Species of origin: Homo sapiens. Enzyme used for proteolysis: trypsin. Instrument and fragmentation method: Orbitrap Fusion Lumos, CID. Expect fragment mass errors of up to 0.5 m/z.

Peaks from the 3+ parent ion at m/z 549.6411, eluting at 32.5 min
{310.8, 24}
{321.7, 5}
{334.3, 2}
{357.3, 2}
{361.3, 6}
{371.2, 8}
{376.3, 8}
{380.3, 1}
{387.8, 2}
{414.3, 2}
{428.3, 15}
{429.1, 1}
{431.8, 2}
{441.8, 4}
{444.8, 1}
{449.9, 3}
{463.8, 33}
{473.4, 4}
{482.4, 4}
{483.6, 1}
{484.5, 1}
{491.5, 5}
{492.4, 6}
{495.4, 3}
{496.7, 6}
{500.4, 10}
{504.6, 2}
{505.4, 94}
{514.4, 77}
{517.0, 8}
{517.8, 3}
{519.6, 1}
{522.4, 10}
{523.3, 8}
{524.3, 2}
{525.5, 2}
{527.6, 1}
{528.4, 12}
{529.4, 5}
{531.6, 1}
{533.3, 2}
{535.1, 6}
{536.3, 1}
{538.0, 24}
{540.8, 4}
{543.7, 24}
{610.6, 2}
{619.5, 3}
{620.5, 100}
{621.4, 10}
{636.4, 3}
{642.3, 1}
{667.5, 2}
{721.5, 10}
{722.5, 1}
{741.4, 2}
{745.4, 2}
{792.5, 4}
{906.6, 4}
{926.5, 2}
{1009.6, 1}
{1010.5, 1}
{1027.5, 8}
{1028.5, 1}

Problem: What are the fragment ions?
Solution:
310.8  y3^2
321.7  b3^2
361.3  y4^2
371.2  b4^2
376.3  y1
428.3  b5^2
463.8  b6^2
495.4  b2
505.4  y2-H2O or b7-H2O^2
514.4  b7^2
523.3  y2
524.3  y2 13C
543.7  precursor-H2O^3
620.5  y3
621.4  y3 13C
721.5  y4
722.5  y4 13C
741.4  b4
792.5  y5
906.6  y6
926.5  b6
1027.5  b7
1028.5  b7 13C

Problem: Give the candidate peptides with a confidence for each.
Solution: (tmt)-QHM(ox)VNATPFK(tmt) (prob. 99%)